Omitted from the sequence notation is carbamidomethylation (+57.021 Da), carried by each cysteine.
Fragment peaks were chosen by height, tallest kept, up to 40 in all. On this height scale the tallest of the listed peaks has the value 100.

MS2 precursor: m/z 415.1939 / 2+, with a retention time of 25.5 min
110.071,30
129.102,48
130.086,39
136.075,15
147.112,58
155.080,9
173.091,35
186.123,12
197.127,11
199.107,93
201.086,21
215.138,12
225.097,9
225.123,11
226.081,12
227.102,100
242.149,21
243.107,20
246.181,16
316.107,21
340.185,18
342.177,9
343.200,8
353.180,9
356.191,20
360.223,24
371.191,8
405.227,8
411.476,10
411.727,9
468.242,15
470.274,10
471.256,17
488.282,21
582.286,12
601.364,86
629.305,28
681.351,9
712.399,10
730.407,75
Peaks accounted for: no assignments
Proposed sequence: not identified

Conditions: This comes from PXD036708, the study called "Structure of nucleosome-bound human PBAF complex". The sample originates from Homo sapiens. enzyme=trypsin. Acquisition: HCD on Q Exactive.